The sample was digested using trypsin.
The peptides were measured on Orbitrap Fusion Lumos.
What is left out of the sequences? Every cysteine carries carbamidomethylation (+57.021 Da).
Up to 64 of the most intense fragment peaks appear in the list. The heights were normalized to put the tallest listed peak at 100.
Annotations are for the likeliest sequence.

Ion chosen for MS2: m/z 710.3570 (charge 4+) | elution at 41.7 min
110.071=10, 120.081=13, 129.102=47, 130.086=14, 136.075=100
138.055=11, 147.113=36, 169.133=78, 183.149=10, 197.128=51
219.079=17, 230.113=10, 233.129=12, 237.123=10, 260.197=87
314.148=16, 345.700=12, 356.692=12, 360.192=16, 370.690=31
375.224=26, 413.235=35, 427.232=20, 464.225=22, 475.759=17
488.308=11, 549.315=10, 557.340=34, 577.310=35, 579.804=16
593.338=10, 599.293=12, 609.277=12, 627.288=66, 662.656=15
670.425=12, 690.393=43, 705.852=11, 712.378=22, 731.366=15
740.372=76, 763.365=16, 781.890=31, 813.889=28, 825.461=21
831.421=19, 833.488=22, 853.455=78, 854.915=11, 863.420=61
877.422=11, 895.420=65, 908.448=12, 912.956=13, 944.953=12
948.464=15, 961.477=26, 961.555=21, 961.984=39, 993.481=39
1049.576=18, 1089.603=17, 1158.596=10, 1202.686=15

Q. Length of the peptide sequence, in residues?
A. A total of 24 residues.

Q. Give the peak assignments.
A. 110.071: immonium H | 129.102: y1-H2O+ | 130.086: y1-NH3+ | 136.075: immonium Y | 147.113: y1+ | 169.133: internal-PV-CO | 197.128: internal-PV | 230.113: internal-QT | 233.129: a2+ | 260.197: y2+ | 314.148: b5++ | 360.192: internal-PVY | 370.690: b6++ | 375.224: y3+ | 427.232: b7++ | 464.225: internal-PQTH | 475.759: b8++ | 488.308: y4+ | 577.310: internal-PQTHL | 599.293: a5+ | 609.277: b5-H2O+ | 627.288: b5+ | 662.656: y17+++ | 690.393: internal-PQTHLL | 705.852: y12++ | 712.378: a6+ | 731.366: y13-CH4SO++ | 740.372: b6+ | 763.365: y13++ | 781.890: y14-CH4SO++ | 813.889: y14++ | 825.461: a7+ | 853.455: b7+ | 863.420: y15-CH4SO++ | 895.420: y15++ | 912.956: y16-CH4SO++ | 944.953: y16++ | 961.477: y17-CH4SO++ | 961.984: y17-CH4SO++ 13C | 993.481: y17++ | 1049.576: b9+

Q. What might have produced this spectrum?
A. YPQTHLLPVYTDDNTGM(ox)KM(ox)LLDLK
Assignment confidence: 0.99

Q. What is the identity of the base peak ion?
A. m/z 136.075 is due to immonium Y, that is, the immonium ion of tyrosine.